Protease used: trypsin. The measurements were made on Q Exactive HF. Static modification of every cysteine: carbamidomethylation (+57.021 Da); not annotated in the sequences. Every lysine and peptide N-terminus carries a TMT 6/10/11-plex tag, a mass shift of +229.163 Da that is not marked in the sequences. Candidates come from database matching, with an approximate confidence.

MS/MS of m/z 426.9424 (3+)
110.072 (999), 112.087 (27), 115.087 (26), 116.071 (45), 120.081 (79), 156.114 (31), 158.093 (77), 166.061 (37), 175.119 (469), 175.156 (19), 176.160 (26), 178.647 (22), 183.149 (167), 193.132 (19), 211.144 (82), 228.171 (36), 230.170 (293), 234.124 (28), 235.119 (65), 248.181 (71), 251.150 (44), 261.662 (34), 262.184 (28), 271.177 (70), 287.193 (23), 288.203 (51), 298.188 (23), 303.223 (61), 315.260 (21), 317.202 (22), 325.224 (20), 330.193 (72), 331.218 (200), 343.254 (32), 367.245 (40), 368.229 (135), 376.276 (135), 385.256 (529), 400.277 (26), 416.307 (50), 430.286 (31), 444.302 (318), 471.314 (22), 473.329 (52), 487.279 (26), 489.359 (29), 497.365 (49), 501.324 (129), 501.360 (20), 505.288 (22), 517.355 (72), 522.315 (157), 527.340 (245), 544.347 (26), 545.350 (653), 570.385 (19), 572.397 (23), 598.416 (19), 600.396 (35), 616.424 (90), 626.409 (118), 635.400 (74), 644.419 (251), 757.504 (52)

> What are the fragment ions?
175.119 -> y1+ +R, 288.203 -> y2+ +L, 385.256 -> y3+ +P, 193.132 -> y3++, 522.315 -> y4+ +H, 261.662 -> y4++, 635.400 -> y5+ +L, 331.218 -> b1+ +T, 444.302 -> b2+ +L, 545.350 -> b3+ +T, 644.419 -> b4+ +V, 757.504 -> b5+ +L, 158.093 -> y1-NH3+, 271.177 -> y2-NH3+, 367.245 -> y3-H2O+, 368.229 -> y3-NH3+, 505.288 -> y4-NH3+, 527.340 -> b3-H2O+, 626.409 -> b4-H2O+, 303.223 -> a1+, 416.307 -> a2+, 517.355 -> a3+, 616.424 -> a4+, 183.149 -> int PL-CO, 211.144 -> int PL, 235.119 -> int HP, 251.150 -> int LH, 110.072 -> imm H, 112.087 -> imm R-NH3, 230.170 -> tag ion

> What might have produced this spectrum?
TLTVLHPLR
Est. probability: 99%
Alternatives: none in contention

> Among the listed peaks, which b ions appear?
b1, b2, b3, b4 and b5.

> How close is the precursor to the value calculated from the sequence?
Calc. m/z 426.9414, error +2.4 ppm.

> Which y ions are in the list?
y1, y2, y3, y4 and y5.

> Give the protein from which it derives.
Protein YIPF5 (Yipf5, Q9EQQ2), residues 107 to 115.